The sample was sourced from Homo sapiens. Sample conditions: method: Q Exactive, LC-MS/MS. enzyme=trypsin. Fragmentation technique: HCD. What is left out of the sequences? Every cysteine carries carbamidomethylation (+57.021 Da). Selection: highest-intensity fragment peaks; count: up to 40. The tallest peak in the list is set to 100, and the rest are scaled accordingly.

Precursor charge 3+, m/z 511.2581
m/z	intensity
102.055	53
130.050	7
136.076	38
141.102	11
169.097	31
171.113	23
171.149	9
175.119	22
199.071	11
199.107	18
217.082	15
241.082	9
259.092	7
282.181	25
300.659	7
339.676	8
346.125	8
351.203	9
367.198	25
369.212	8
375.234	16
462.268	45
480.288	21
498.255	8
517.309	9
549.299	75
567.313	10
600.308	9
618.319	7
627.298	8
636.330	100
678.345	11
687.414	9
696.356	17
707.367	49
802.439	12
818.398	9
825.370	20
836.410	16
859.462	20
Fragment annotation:
imm. E	102.055
int(PA-28)	141.102
int(PA)	169.097
a2	171.113
y1	175.119
int(SE-18)	199.071
b2	199.107
int(SE)	217.082
int(EE-18)	241.082
int(EE)	259.092
int(PAL)	282.181
int(SEE)	346.125
b4	367.198
int(PALS)	369.212
y3	375.234
y4	462.268
int(PALSE)	498.255
y5	549.299
b6	567.313
y6-18	618.319
int(PALSEE)	627.298
y6	636.330
b7-18	678.345
b7	696.356
y7	707.367
y8-18	818.398
y8	836.410
Plausible peptides:
- PTPALSEEASSSSIR (99%)
Mass error: -0.1 ppm
Backbone bonds with an ion: 10 of 14
Source protein: MICOS complex subunit MIC60 (IMMT, Q16891)
Measured neutral mass: 1530.752 Da